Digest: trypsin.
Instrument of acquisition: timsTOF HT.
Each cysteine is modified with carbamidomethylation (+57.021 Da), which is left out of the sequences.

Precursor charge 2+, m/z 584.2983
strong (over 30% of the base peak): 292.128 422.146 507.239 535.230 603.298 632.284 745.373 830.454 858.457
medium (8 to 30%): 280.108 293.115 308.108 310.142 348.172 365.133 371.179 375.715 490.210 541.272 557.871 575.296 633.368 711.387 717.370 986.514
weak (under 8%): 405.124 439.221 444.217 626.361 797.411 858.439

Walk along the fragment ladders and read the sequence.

The uncharged mass of the precursor at m/z 584.2983 (2+) is 1166.582 Da.

b-ion series, N-terminus onward, starting at 1.007 (a proton):
b2 308.108: +307.101 = a gap (could be C(+57.02) + F, in either order)
b3 365.133: +57.025 = G
b4 422.146: +57.013 = G
b5 535.230: +113.084 = L/I
b6 632.284: +97.054 = P
b7 745.373: +113.089 = L/I
b8 858.457: +113.084 = L/I
b9 986.514: +128.057 = Q
MH+ less water exceeds the last b ion by 163.06, corresponding to Y

The steps fix [307.101]GGLPLLQY, where a mass stands for residues that they leave open. L stands for leucine or isoleucine, which have the same mass.

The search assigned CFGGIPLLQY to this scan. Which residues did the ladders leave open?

307.101 = C(+57.02)F (calculated 307.099)
Calculated mass 1166.579 Da; observed 1166.582 Da.

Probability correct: 99%
Fragment annotation:
- 310.142: y2
- 633.368: y5
- 308.108: b2
- 365.133: b3
- 422.146: b4
- 535.230: b5
- 632.284: b6
- 745.373: b7
- 858.457: b8
- 986.514: b9
- 292.128: y2-H2O
- 293.115: y2-NH3
- 280.108: a2
- 507.239: a5
- 575.296: precursor-H2O^2+